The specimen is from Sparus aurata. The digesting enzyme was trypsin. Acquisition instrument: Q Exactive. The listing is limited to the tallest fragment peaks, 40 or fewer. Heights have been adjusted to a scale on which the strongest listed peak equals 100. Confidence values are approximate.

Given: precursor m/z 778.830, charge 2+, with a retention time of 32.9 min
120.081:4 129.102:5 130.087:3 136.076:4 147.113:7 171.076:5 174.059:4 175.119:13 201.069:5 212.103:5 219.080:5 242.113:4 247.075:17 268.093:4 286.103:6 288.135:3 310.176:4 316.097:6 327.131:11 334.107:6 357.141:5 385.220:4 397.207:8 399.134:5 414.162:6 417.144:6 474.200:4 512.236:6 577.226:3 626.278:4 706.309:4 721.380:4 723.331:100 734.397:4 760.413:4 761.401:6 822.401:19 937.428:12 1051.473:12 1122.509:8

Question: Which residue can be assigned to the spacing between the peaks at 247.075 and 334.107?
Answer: The gap is 87.032, which matches serine (S), residue mass 87.032.

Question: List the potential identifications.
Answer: MDSTANDVPNDSYK
Match confidence: 0.99

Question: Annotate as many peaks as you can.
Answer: 129.10 y1-18 | 130.09 y1-17 | 136.08 immonium Y | 147.11 y1 | 212.10 int(PN) | 219.08 a2 | 247.08 b2 | 310.18 y2 | 316.10 b3-18 | 327.13 int(PND) | 334.11 b3 | 397.21 y3 | 414.16 int(PNDS) | 417.14 b4-18 | 512.24 y4 | 577.23 int(PNDSY) | 626.28 y5 | 706.31 y6-17 | 723.33 y6 | 822.40 y7 | 937.43 y8 | 1051.47 y9 | 1122.51 y10

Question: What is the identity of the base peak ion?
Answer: The ion at m/z 723.331 is y6, corresponding to the last 6 residues (PNDSYK), charge 1+.

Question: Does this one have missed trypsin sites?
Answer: No missed cleavages.